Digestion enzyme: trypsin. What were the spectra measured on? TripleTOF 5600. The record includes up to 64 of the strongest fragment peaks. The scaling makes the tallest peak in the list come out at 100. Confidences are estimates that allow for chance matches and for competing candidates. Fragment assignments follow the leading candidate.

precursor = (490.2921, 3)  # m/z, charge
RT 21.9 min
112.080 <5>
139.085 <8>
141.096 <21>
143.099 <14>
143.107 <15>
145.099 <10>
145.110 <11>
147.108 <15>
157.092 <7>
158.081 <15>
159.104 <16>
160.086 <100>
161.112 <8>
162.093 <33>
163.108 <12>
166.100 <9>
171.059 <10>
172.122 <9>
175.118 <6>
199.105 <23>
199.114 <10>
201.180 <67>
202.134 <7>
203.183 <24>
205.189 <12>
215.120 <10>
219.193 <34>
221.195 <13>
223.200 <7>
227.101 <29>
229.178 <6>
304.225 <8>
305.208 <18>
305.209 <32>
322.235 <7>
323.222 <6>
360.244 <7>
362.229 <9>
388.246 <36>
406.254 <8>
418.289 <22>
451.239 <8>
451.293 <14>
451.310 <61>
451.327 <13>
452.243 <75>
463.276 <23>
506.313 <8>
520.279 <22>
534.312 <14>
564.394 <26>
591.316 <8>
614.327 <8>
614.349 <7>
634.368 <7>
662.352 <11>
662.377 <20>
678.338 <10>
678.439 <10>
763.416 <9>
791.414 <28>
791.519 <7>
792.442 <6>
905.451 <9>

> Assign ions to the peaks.
451.310 y1 +K(itraq8); 564.394 y2 +I; 678.439 y3 +N; 791.519 y4 +I; 452.243 b1 +(itraq8)-M(ox); 678.338 b3 +PE; 791.414 b4 +I; 905.451 b5 +N; 305.209 whole tag

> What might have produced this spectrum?
(itraq8)-M(ox)PEINIK(itraq8), 0.95

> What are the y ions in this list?
y1, y2, y3 and y4.